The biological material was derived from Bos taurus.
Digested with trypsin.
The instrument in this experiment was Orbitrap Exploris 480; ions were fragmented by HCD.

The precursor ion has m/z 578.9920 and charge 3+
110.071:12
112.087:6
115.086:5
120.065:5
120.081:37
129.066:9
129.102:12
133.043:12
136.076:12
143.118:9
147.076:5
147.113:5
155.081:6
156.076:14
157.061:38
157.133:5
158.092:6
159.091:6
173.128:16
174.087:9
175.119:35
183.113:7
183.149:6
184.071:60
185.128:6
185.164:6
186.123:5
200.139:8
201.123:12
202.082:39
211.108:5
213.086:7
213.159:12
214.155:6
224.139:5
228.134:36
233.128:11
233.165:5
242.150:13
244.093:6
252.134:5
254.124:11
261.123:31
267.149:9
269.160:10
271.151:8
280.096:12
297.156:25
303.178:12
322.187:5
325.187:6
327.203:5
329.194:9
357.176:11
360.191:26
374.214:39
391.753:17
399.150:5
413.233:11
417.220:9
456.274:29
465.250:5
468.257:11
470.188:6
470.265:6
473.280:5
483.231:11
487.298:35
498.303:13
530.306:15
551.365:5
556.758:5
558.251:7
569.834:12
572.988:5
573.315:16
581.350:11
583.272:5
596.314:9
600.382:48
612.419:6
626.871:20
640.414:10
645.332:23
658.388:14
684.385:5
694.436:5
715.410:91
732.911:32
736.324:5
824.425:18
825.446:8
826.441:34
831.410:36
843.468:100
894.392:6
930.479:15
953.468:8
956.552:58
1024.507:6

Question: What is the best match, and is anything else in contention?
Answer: NRPDLIDEALLRPGR
P(correct): 99%
Also possible: nothing close

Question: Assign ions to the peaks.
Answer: 112.087 -> imm. R-NH3, 158.092 -> y1-NH3, 175.119 -> y1, 254.124 -> b2-NH3, 271.151 -> b2, 329.194 -> y3, 391.753 -> y7 2+, 456.274 -> y8 2+, 483.231 -> b4, 572.988 -> p-H2O 3+, 573.315 -> p-NH3 3+, 581.350 -> y5-NH3, 596.314 -> b5, 626.871 -> y11 2+, 684.385 -> y12 2+, 694.436 -> y6-NH3, 732.911 -> y13 2+, 824.425 -> b7, 953.468 -> b8, 1024.507 -> b9

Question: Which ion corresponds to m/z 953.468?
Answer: Ion b8 is the peak at m/z 953.468: the first 8 residues (NRPDLIDE), charge 1+.

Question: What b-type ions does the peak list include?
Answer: b2, b4, b5, b7, b8 and b9.